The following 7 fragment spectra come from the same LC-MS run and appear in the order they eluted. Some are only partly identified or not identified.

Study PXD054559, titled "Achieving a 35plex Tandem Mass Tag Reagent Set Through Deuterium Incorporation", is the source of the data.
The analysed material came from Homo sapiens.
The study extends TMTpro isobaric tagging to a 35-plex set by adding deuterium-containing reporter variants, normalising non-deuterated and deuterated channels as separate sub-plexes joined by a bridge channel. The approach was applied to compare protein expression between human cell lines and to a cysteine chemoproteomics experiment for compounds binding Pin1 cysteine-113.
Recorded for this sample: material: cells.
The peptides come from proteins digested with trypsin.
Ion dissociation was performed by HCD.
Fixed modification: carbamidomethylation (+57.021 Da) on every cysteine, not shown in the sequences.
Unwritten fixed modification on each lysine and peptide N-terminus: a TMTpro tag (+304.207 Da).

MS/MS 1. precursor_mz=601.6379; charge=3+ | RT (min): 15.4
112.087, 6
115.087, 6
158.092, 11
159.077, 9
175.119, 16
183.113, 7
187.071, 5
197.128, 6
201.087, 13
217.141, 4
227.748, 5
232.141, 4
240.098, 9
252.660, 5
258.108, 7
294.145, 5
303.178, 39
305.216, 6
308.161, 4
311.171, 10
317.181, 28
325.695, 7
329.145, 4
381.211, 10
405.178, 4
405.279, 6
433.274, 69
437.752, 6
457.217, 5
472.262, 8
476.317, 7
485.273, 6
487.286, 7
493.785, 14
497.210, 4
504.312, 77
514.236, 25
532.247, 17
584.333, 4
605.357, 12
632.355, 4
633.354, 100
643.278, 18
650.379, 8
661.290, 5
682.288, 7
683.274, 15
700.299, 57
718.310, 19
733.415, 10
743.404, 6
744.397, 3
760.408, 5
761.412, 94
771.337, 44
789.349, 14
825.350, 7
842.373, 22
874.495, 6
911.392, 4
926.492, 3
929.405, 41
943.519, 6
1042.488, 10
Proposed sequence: unassigned

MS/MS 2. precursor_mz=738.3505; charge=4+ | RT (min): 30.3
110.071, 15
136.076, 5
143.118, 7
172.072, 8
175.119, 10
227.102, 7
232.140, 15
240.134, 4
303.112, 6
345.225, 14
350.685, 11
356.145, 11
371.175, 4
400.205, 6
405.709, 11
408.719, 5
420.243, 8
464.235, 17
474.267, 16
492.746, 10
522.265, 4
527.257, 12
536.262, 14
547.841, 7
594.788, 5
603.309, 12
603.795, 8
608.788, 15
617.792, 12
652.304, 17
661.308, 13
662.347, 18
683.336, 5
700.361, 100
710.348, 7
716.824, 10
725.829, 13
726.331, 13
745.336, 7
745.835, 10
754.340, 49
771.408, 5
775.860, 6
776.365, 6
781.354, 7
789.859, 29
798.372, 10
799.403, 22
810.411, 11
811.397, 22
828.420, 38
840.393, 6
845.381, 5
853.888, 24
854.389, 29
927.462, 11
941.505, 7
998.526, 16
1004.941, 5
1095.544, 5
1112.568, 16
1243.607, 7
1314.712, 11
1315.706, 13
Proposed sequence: DNQHQGSYSEGAQMNGIQPEEIGR via the M+1 peak
Conf.: 0.99
PTMs: only the fixed ones
Bond coverage: 22 of 23
From protein: General vesicular transport factor p115 (USO1, O60763)
Position in protein: 711-734
Matched peaks:
110.071, 15 H immonium
136.076, 5 Y immonium
143.118, 7 ?
172.072, 8 internal NG
175.119, 10 y1+
227.102, 7 internal PE
232.140, 15 y2+
240.134, 4 ?
303.112, 6 internal MNG
345.225, 14 y3+
350.685, 11 y6++
356.145, 11 internal PEE
371.175, 4 ?
400.205, 6 b4++
405.709, 11 y7-H2O++
408.719, 5 ?
420.243, 8 b1+
464.235, 17 b5++
474.267, 16 y4+
492.746, 10 b6++
522.265, 4 ?
527.257, 12 b7-H2O++
536.262, 14 b7++
547.841, 7 ?
594.788, 5 ?
603.309, 12 y5+
603.795, 8 ?
608.788, 15 b8-H2O++
617.792, 12 b8++
652.304, 17 b9-H2O++
661.308, 13 b9++
662.347, 18 b3+
683.336, 5 y6-NH3+
700.361, 100 y6+
710.348, 7 ?
716.824, 10 b10-H2O++
725.829, 13 b10++
726.331, 13 b10++ M+1
745.336, 7 b11-H2O++
745.835, 10 b11-H2O++ M+1
754.340, 49 b11++
771.408, 5 a4+
775.860, 6 ?
776.365, 6 ?
781.354, 7 ?
789.859, 29 b12++
798.372, 10 ?
799.403, 22 b4+
810.411, 11 y7-H2O+
811.397, 22 y7-NH3+
828.420, 38 y7+
840.393, 6 ?
845.381, 5 b13-NH3++
853.888, 24 b13++
854.389, 29 b13++ M+1
927.462, 11 b5+
941.505, 7 y8+
998.526, 16 y9+
1004.941, 5 b16++
1095.544, 5 y10-NH3+
1112.568, 16 y10+
1243.607, 7 y11+
1314.712, 11 ?
1315.706, 13 ?

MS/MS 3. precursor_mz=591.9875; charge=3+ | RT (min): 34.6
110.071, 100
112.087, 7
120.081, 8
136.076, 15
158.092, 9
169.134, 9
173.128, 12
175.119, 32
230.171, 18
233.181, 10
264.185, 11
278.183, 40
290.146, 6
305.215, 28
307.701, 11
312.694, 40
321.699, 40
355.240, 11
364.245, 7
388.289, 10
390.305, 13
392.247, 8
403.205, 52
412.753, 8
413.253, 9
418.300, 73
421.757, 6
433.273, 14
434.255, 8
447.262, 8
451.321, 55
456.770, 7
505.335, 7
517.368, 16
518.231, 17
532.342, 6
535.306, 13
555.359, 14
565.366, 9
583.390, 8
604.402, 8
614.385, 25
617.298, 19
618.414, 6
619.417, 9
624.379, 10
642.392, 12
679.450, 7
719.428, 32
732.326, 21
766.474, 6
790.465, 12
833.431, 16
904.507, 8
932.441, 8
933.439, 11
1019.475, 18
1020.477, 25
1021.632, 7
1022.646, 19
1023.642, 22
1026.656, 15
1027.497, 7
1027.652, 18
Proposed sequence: LHSISSIDVN[+0.9840]GGNR
Conf.: 0.98
PTMs: deamidation on N10
Bond coverage: 10 of 13
From protein: Low-density lipoprotein receptor (LDLR, P01130)
Position in protein: 582-595
Matched peaks:
110.071, 100 H immonium
112.087, 7 R-NH3 immonium
120.081, 8 ?
136.076, 15 ?
158.092, 9 y1-NH3+
169.134, 9 ?
173.128, 12 ?
175.119, 32 y1+
230.171, 18 ?
233.181, 10 ?
264.185, 11 ?
278.183, 40 b2++
290.146, 6 ?
305.215, 28 whole tag
307.701, 11 ?
312.694, 40 b3-H2O++
321.699, 40 b3++
355.240, 11 ?
364.245, 7 ?
388.289, 10 ?
390.305, 13 a1+
392.247, 8 ?
403.205, 52 y4+
412.753, 8 b5-H2O++
413.253, 9 ?
418.300, 73 b1+
421.757, 6 b5++
433.273, 14 ?
434.255, 8 ?
447.262, 8 ?
451.321, 55 ?
456.770, 7 ?
505.335, 7 ?
517.368, 16 ?
518.231, 17 y5+
532.342, 6 ?
535.306, 13 ?
555.359, 14 b2+
565.366, 9 ?
583.390, 8 ?
604.402, 8 ?
614.385, 25 ?
617.298, 19 y6+
618.414, 6 ?
619.417, 9 ?
624.379, 10 b3-H2O+
642.392, 12 b3+
679.450, 7 ?
719.428, 32 ?
732.326, 21 y7+
766.474, 6 ?
790.465, 12 ?
833.431, 16 ?
904.507, 8 ?
932.441, 8 y9+
933.439, 11 ?
1019.475, 18 y10+
1020.477, 25 ?
1021.632, 7 ?
1022.646, 19 ?
1023.642, 22 ?
1026.656, 15 ?
1027.497, 7 ?
1027.652, 18 ?

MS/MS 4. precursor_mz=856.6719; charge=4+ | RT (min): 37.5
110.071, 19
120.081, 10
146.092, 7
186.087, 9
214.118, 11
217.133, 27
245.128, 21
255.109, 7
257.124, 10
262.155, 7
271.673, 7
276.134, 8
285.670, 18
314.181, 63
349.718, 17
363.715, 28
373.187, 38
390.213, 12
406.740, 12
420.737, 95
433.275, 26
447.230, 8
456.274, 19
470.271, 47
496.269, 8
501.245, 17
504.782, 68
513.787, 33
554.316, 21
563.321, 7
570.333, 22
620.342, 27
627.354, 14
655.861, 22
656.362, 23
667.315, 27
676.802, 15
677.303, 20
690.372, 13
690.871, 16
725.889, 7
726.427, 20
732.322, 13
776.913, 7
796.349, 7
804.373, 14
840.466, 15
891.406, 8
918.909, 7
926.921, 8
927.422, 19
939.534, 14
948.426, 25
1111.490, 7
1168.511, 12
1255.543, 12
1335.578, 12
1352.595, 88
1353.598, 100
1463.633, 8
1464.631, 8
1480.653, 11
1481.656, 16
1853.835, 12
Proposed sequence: QHGVNVSVNASATPFQQPSGYGSHGYNTGR via the M+2 peak
Conf.: 0.95
PTMs: only the fixed ones
Bond coverage: 21 of 29
From protein: Isoform 2 of Ubiquitin-associated protein 2-like (UBAP2L, Q14157-1)
Position in protein: 940-969
Matched peaks:
110.071, 19 H immonium
120.081, 10 F immonium
146.092, 7 ?
186.087, 9 internal NA
214.118, 11 internal VN
217.133, 27 internal PF-CO
245.128, 21 internal PF
255.109, 7 ?
257.124, 10 internal QQ
262.155, 7 ?
271.673, 7 ?
276.134, 8 internal FQ
285.670, 18 b2++
314.181, 63 b3++
349.718, 17 ?
363.715, 28 b4++
373.187, 38 internal PFQ
390.213, 12 ?
406.740, 12 ?
420.737, 95 b5++
433.275, 26 b1+
447.230, 8 y4+
456.274, 19 ?
470.271, 47 b6++
496.269, 8 ?
501.245, 17 internal PFQQ
504.782, 68 b7-H2O++
513.787, 33 b7++
554.316, 21 b8-H2O++
563.321, 7 b8++
570.333, 22 b2+
620.342, 27 b9++
627.354, 14 b3+
655.861, 22 b10++
656.362, 23 b10++ M+1
667.315, 27 y6+
676.802, 15 y13++
677.303, 20 y13++ M+1
690.372, 13 b11-H2O++
690.871, 16 b11-NH3++
725.889, 7 b12-H2O++
726.427, 20 b4+
732.322, 13 y14-NH3++
776.913, 7 b13-NH3++
796.349, 7 y15-NH3++
804.373, 14 y7+
840.466, 15 b5+
891.406, 8 y8+
918.909, 7 ?
926.921, 8 y17++
927.422, 19 y17++ M+1
939.534, 14 b6+
948.426, 25 y9+
1111.490, 7 y10+
1168.511, 12 y11+
1255.543, 12 y12+
1335.578, 12 y13-NH3+
1352.595, 88 y13+
1353.598, 100 y13+ M+1
1463.633, 8 y14-NH3+
1464.631, 8 y14-NH3+ M+1
1480.653, 11 y14+
1481.656, 16 y14+ M+1
1853.835, 12 ?

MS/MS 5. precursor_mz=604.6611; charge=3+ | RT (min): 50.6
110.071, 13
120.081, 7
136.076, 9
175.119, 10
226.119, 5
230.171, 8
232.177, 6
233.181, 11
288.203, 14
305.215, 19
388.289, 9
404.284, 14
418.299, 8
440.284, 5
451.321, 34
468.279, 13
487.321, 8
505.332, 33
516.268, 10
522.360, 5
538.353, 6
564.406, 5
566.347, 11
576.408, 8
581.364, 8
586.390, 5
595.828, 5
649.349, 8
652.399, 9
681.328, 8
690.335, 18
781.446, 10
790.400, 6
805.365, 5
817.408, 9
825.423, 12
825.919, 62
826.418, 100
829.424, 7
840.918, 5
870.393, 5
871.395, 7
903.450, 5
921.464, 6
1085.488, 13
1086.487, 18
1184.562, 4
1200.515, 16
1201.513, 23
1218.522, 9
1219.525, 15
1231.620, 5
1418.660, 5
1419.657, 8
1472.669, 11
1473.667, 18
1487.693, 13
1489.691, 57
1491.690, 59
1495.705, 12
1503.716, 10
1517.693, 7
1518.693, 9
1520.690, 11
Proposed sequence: YLAEVATGDDK + a sodium ion in place of a proton (+21.982 Da) (site open)
Conf.: 0.40
Matched peaks:
110.071, 13 ?
120.081, 7 ?
136.076, 9 Y immonium
175.119, 10 ?
226.119, 5 ?
230.171, 8 ?
232.177, 6 ?
233.181, 11 ?
288.203, 14 ?
305.215, 19 whole tag
388.289, 9 ?
404.284, 14 ?
418.299, 8 ?
440.284, 5 a1+
451.321, 34 y1+
468.279, 13 b1+
487.321, 8 ?
505.332, 33 ?
516.268, 10 y7++
522.360, 5 ?
538.353, 6 ?
564.406, 5 ?
566.347, 11 y2+
576.408, 8 ?
581.364, 8 b2+
586.390, 5 ?
595.828, 5 ?
649.349, 8 ?
652.399, 9 b3+
681.328, 8 ?
690.335, 18 ?
781.446, 10 b4+
790.400, 6 ?
805.365, 5 ?
817.408, 9 ?
825.423, 12 ?
825.919, 62 ?
826.418, 100 ?
829.424, 7 ?
840.918, 5 ?
870.393, 5 ?
871.395, 7 ?
903.450, 5 ?
921.464, 6 ?
1085.488, 13 ?
1086.487, 18 ?
1184.562, 4 ?
1200.515, 16 ?
1201.513, 23 ?
1218.522, 9 ?
1219.525, 15 ?
1231.620, 5 y9+
1418.660, 5 ?
1419.657, 8 ?
1472.669, 11 ?
1473.667, 18 ?
1487.693, 13 ?
1489.691, 57 ?
1491.690, 59 ?
1495.705, 12 ?
1503.716, 10 ?
1517.693, 7 ?
1518.693, 9 ?
1520.690, 11 ?

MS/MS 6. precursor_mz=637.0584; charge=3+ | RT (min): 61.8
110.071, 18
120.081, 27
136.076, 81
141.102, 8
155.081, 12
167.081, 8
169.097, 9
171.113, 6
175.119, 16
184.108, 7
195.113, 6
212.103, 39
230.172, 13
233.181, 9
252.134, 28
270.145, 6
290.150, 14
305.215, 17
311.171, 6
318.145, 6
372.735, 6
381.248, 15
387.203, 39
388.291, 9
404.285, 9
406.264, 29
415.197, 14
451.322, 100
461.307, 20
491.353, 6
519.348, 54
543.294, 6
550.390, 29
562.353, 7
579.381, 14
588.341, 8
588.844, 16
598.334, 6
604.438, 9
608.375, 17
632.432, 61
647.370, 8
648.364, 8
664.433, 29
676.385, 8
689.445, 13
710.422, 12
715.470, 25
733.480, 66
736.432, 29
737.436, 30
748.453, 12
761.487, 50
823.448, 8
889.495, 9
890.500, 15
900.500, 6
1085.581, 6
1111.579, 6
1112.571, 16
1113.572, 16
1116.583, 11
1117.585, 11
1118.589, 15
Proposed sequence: TLITPPGYPNVK via the M+1 peak
Conf.: 0.99
PTMs: only the fixed ones
Bond coverage: 8 of 11
From protein: Lethal(3)malignant brain tumor-like protein 3 (L3MBTL3, Q96JM7)
Position in protein: 435-446
Matched peaks:
110.071, 18 ?
120.081, 27 ?
136.076, 81 Y immonium
141.102, 8 ?
155.081, 12 internal PG
167.081, 8 ?
169.097, 9 ?
171.113, 6 ?
175.119, 16 ?
184.108, 7 internal PN-CO
195.113, 6 internal PP
212.103, 39 internal PN
230.172, 13 ?
233.181, 9 ?
252.134, 28 internal PPG
270.145, 6 ?
290.150, 14 ?
305.215, 17 whole tag
311.171, 6 internal PNV
318.145, 6 internal PGY
372.735, 6 y4-NH3++
381.248, 15 y4++
387.203, 39 ?
388.291, 9 ?
404.285, 9 ?
406.264, 29 b1+
415.197, 14 internal PPGY
451.322, 100 y1+
461.307, 20 ?
491.353, 6 a2+
519.348, 54 b2+
543.294, 6 ?
550.390, 29 y2+
562.353, 7 ?
579.381, 14 ?
588.341, 8 y8++
588.844, 16 y8++ M+1
598.334, 6 ?
604.438, 9 a3+
608.375, 17 ?
632.432, 61 b3+
647.370, 8 ?
648.364, 8 ?
664.433, 29 y3+
676.385, 8 ?
689.445, 13 ?
710.422, 12 ?
715.470, 25 b4-H2O+
733.480, 66 b4+
736.432, 29 ?
737.436, 30 ?
748.453, 12 ?
761.487, 50 y4+
823.448, 8 ?
889.495, 9 ?
890.500, 15 ?
900.500, 6 ?
1085.581, 6 ?
1111.579, 6 ?
1112.571, 16 ?
1113.572, 16 ?
1116.583, 11 ?
1117.585, 11 ?
1118.589, 15 ?

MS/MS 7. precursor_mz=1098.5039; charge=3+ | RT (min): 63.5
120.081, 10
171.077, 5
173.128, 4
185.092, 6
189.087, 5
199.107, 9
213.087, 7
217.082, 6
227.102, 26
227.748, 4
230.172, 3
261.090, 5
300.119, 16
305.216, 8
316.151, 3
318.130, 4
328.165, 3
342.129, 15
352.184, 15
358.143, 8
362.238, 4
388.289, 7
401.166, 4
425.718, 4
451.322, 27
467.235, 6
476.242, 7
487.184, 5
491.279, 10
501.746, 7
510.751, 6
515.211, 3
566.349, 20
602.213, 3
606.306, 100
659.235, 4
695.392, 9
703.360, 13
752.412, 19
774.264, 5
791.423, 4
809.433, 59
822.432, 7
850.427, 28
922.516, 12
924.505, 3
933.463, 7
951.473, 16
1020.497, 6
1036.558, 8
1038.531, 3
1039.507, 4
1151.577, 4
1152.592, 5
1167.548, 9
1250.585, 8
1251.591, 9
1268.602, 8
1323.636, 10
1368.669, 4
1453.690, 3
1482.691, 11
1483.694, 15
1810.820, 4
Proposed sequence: GEDPFTSETVDPEMEGDDNLGGEDK via the M+2 peak
Conf.: 0.99
PTMs: only the fixed ones
Bond coverage: 18 of 24
From protein: A-kinase anchor protein 8 (AKAP8, O43823)
Position in protein: 542-566
Matched peaks:
120.081, 10 F immonium
171.077, 5 internal TS-H2O
173.128, 4 ?
185.092, 6 internal DP-CO
189.087, 5 internal TS
199.107, 9 internal PE-CO
213.087, 7 internal DP
217.082, 6 internal SE
227.102, 26 internal PE
227.748, 4 ?
230.172, 3 ?
261.090, 5 internal EM
300.119, 16 internal TSE-H2O
305.216, 8 whole tag
316.151, 3 internal TVD
318.130, 4 internal TSE
328.165, 3 ?
342.129, 15 internal EDP
352.184, 15 ?
358.143, 8 internal PEM
362.238, 4 b1+
388.289, 7 ?
401.166, 4 ?
425.718, 4 ?
451.322, 27 y1+
467.235, 6 ?
476.242, 7 ?
487.184, 5 internal PEME
491.279, 10 b2+
501.746, 7 ?
510.751, 6 ?
515.211, 3 ?
566.349, 20 y2+
602.213, 3 ?
606.306, 100 b3+
659.235, 4 internal PEMEGD
695.392, 9 y3+
703.360, 13 b4+
752.412, 19 y4+
774.264, 5 ?
791.423, 4 y5-H2O+
809.433, 59 y5+
822.432, 7 a5+
850.427, 28 b5+
922.516, 12 y6+
924.505, 3 ?
933.463, 7 b6-H2O+
951.473, 16 b6+
1020.497, 6 b7-H2O+
1036.558, 8 y7+
1038.531, 3 ?
1039.507, 4 ?
1151.577, 4 y8+
1152.592, 5 ?
1167.548, 9 b8+
1250.585, 8 b9-H2O+
1251.591, 9 b9-H2O+ M+1
1268.602, 8 b9+
1323.636, 10 y10+
1368.669, 4 ?
1453.690, 3 ?
1482.691, 11 b11+
1483.694, 15 b11+ M+1
1810.820, 4 ?